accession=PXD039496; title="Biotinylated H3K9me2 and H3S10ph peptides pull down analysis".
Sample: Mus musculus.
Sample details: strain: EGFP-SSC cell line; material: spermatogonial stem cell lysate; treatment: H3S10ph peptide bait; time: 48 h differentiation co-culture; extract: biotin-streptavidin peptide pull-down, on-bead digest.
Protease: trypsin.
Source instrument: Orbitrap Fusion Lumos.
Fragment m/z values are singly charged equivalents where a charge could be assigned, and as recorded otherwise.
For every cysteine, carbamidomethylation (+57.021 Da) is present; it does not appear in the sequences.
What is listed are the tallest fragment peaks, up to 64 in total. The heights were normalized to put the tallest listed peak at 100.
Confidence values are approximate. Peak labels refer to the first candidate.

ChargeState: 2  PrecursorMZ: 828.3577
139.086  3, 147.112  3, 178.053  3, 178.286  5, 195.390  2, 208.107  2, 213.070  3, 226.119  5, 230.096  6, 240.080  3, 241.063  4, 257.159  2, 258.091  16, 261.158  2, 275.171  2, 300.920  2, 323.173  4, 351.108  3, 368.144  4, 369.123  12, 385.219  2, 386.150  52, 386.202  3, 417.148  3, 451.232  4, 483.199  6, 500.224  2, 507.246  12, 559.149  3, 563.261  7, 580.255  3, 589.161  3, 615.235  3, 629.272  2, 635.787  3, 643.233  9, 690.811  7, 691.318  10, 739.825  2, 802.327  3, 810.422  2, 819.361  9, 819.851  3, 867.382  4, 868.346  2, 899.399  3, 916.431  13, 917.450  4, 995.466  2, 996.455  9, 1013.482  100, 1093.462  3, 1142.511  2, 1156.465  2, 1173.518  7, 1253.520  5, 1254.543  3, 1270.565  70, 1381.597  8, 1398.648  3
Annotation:
y9: 1270.565
y9²⁺: 635.787
y11 +AG: 1398.648
b2 +CP: 258.091
b4 +AG: 386.150
y9-NH3: 1253.520
y11-NH3: 1381.597
y11-H2O²⁺: 690.811
y12-NH3²⁺: 739.825
b2-H2O: 240.080
b4-H2O: 368.144
a2: 230.096
prec-H2O²⁺: 819.361
prec-NH3²⁺: 819.851
PAG internal: 226.119
y11-H2O²⁺ 13C: 691.318
Potential peptides:
1) CPAGEDWWYMGKR - doubtful, 30%
2) other - leaning, 70%